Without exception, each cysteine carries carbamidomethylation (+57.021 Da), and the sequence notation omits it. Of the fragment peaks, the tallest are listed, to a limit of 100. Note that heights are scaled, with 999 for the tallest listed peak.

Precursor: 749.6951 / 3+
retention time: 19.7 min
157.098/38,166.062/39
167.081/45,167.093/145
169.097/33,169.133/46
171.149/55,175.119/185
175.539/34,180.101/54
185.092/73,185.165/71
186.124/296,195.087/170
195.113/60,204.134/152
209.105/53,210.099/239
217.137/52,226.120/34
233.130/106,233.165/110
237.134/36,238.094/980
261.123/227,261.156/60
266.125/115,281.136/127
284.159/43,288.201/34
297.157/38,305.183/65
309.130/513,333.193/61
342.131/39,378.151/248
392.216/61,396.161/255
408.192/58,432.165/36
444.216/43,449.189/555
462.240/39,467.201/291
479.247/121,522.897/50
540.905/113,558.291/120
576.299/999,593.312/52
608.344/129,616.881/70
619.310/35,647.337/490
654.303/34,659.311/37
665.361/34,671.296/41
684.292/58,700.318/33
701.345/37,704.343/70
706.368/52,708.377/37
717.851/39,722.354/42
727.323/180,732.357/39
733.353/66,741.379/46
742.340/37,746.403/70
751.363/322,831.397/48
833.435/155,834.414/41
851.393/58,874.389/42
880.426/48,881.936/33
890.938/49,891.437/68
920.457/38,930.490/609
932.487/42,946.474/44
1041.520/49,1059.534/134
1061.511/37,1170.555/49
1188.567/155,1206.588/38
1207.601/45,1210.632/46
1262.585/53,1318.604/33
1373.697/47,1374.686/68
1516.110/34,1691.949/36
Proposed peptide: (carb)-GHASAPYFGKEEPSVAPSSTGK
Conf.: 99%
Modifications: carbamylation on the N-terminus; Formula: C98H147N27O34; Theoretical neutral mass: 2246.0604 Da; Mass error: +1.4 ppm; Explained intensity: 69%; Bond coverage: 17 of 21; Protein match: NADH dehydrogenase [ubiquinone] 1 alpha subcomplex assembly factor 2 (NDUFAF2, Q8N183); Position in protein: 131-152; Observed mass: 2246.063 Da; Residues the ladder does not order: G1-H2, P6-Y7, G9-K10, G21-K22
Marked peaks: 157.10 is internal-PS-CO; 167.08 is internal-PS-H2O; 169.10 is internal-AP; 185.09 is internal-PS; 186.12 is y2-H2O; 204.13 is y2; 209.11 is internal-HA; 210.10 is a2; 233.13 is internal-PY-CO; 238.09 is b2; 261.12 is internal-PY; 281.14 is a3; 284.16 is internal-PSV; 305.18 is y3; 309.13 is b3; 333.19 is internal-FGK; 378.15 is b4-H2O; 392.22 is y4; 396.16 is b4; 408.19 is internal-PYF; 449.19 is b5-H2O; 467.20 is b5; 479.25 is y5; 558.29 is y6-H2O; 576.30 is y6; 593.31 is internal-PYFGK; 647.34 is y7; 722.35 is internal-PYFGKE; 727.32 is b7; 742.34 is b14-H2O++; 746.40 is y8; 833.44 is y9; 874.39 is b8; 881.94 is y17-H2O++; 890.94 is y17++; 891.44 is y17++ iso1; 930.49 is y10; 1041.52 is y11-H2O; 1059.53 is y11; 1170.56 is b11-H2O; 1188.57 is y12; 1373.70 is y14

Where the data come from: The material is from Homo sapiens. Conditions of this sample: material: lung tissue; clinical group: lung squamous cell carcinoma tumor; method: label-free LC-MS/MS, Q Exactive, basic reversed-phase fractionation; fraction: bRPLC fraction 09. The proteins were cleaved with trypsin. Fragmentation = HCD.